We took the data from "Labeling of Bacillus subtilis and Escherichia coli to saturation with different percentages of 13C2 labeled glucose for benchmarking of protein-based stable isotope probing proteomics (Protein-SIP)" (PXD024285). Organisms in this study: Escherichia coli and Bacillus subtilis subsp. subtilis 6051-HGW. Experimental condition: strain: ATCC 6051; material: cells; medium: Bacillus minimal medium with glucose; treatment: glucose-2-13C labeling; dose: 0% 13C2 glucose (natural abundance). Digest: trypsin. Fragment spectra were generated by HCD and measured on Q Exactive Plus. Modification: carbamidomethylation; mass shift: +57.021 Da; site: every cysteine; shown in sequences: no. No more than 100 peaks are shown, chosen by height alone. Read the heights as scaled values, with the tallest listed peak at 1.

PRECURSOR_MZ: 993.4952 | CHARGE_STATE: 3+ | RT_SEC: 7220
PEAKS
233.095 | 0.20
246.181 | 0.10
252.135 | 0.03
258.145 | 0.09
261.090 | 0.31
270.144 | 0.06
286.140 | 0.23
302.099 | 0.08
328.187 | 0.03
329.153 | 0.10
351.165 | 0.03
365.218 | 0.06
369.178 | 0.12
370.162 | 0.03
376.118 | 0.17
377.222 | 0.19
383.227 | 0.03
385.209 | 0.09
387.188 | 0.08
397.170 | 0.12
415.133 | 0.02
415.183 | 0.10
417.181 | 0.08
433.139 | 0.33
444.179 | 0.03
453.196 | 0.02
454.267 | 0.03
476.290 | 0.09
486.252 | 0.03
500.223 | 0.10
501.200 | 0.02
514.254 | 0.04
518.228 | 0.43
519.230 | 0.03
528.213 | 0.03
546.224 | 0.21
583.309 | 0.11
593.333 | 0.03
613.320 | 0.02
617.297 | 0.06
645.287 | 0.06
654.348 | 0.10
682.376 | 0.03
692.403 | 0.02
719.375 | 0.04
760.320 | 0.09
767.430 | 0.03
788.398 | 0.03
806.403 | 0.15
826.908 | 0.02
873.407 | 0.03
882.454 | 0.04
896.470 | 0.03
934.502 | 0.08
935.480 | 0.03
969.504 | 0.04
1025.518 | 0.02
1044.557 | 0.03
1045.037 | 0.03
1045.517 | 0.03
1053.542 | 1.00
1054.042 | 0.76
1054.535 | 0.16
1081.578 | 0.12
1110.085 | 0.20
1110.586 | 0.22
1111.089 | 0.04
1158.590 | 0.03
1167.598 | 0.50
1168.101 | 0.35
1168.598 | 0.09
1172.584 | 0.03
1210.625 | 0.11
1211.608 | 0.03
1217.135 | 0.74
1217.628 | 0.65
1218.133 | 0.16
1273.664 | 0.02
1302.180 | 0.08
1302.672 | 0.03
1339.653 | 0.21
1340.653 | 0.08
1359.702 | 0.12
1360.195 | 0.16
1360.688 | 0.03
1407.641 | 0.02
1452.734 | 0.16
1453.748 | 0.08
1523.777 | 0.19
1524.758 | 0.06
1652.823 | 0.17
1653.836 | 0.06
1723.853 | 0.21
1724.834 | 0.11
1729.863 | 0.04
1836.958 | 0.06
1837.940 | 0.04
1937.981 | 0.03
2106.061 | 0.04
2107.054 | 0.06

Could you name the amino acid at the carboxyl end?
Lysine (K)

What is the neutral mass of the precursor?
Mass (neutral) 2977.464 Da, computed as (m/z − 1.00728) × 3.

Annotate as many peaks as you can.
246.181 = y2 +VK | 377.222 = y3 +M | 476.290 = y4 +V | 719.375 = y6 +NE | 806.403 = y7 +S | 934.502 = y8 +K | 1081.578 = y9 +F | 1210.625 = y10 +E | 1339.653 = y11 +E | 1452.734 = y12 +L | 1523.777 = y13 +A | 1652.823 = y14 +E | 826.908 = y14^2+ | 1723.853 = y15 +A | 1836.958 = y16 +L | 1937.981 = y17 +T | 969.504 = y17^2+ | 2106.061 = y19 +PA | 1053.542 = y19^2+ | 1110.085 = y20^2+ +L | 1167.598 = y21^2+ +D | 1217.135 = y22^2+ +V | 1273.664 = y23^2+ +I | 1302.180 = y24^2+ +G | 1359.702 = y25^2+ +N[Deamidated] | 261.090 = b2 +ME | 376.118 = b3 +N[Deamidated] | 433.139 = b4 +G | 546.224 = b5 +I | 645.287 = b6 +V | 760.320 = b7 +D | 873.407 = b8 +L | 788.398 = y7-H2O | 1045.037 = y19-NH3^2+ | 1158.590 = y21-H2O^2+ | 415.133 = b4-H2O | 528.213 = b5-H2O | 233.095 = a2 | 518.228 = a5 | 617.297 = a6 | 252.135 = internal PAT-H2O | 270.144 = internal PAT | 286.140 = internal N[Deamidated]GI | 302.099 = internal EN[Deamidated]G | 328.187 = internal IVD | 383.227 = internal LPAT | 385.209 = internal N[Deamidated]GIV | 415.183 = internal EN[Deamidated]GI | 454.267 = internal PATLA | 583.309 = internal PATLAE | 519.230 = a5 M+1 | 1054.042 = y19^2+ M+1 | 1054.535 = y19^2+ M+2 | 1110.586 = y20^2+ M+1 | 1111.089 = y20^2+ M+2 | 1168.101 = y21^2+ M+1 | 1168.598 = y21^2+ M+2 | 1217.628 = y22^2+ M+1 | 1218.133 = y22^2+ M+2 | 1302.672 = y24^2+ M+1 | 1340.653 = y11 M+1 | 1360.195 = y25^2+ M+1 | 1360.688 = y25^2+ M+2 | 1453.748 = y12 M+1 | 1653.836 = y14 M+1 | 2107.054 = y19 M+1

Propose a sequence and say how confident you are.
* MEN[Deamidated]GIVDLPATLAEALEEFKSNEVMVK (99%)

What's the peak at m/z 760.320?
Peak at m/z 760.320, assigned b7: the first 7 residues (MENGIVD), charge 1+.

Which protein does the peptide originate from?
Glutamine synthetase (glnA, P12425, Bacillus subtilis), residues 381 to 407.

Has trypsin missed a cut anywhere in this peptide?
1 found, after K20.